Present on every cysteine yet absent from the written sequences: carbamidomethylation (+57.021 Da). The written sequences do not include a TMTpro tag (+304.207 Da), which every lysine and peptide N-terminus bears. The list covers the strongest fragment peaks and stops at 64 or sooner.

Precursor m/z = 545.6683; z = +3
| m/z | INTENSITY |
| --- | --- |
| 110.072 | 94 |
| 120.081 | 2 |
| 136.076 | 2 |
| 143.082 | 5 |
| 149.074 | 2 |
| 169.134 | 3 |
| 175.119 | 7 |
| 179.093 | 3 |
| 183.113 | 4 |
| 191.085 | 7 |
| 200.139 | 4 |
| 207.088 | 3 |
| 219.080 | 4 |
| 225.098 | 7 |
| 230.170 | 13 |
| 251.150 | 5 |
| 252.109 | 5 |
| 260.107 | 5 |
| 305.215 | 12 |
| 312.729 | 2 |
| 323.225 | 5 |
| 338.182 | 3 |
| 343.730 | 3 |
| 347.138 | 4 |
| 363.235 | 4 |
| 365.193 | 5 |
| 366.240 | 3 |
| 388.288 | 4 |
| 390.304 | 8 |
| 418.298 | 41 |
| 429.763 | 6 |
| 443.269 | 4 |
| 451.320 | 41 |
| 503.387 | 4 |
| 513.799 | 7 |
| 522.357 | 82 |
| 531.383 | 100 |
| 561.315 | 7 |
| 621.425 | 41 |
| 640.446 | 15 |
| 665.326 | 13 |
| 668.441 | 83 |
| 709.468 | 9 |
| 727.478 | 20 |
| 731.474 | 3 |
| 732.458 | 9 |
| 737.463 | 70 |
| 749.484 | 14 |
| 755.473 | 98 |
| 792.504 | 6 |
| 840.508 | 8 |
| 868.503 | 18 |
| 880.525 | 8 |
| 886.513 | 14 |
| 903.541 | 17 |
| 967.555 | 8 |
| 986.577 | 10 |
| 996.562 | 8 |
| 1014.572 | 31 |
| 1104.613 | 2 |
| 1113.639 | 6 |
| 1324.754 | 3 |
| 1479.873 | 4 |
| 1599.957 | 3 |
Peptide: LLHSMQVAK, probability 0.99
Formula: C61[13C]14H129N15[15N]4O18S
Calculated monoisotopic mass: 1633.9835 Da
Matched intensity: 84%
Residues the ladder does not order: none
Peak assignments: [(110.072, "immonium H"), (191.085, "int SM-CO"), (207.088, "int HS-H2O"), (219.080, "int SM"), (225.098, "int HS"), (251.150, "int LH"), (260.107, "int MQ"), (305.215, "tag ion"), (338.182, "int LHS"), (347.138, "int SMQ"), (390.304, "a1"), (418.298, "b1"), (451.320, "y1"), (503.387, "a2"), (522.357, "y2"), (531.383, "b2"), (621.425, "y3"), (640.446, "a3"), (668.441, "b3"), (727.478, "a4"), (731.474, "y4-H2O"), (732.458, "y4-NH3"), (737.463, "b4-H2O"), (749.484, "y4"), (755.473, "b4"), (868.503, "b5-H2O"), (880.525, "y5"), (886.513, "b5"), (967.555, "y6"), (986.577, "a6"), (996.562, "b6-H2O"), (1014.572, "b6"), (1104.613, "y7"), (1113.639, "b7")]

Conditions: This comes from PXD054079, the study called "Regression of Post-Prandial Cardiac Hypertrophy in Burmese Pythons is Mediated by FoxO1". The sample under study is from Python bivittatus. The study asks how post-prandial cardiac hypertrophy in Burmese pythons regresses during fasting after a meal. Python ventricular tissue from several feeding timepoints (2 pythons per timepoint, 2 preparations per ventricle) was profiled by TMT-based proteomics alongside transcriptomics, and FoxO1 function was tested in cultured cardiomyocytes treated with post-fed python plasma. Sample details: material: heart ventricle tissue; mixed: pooled feeding timepoints (TMT multiplex). Digested with trypsin. What were the spectra measured on? Q Exactive HF-X. The peak lists were processed by MaxQuant, which moves fragments of known charge to their 1+ m/z.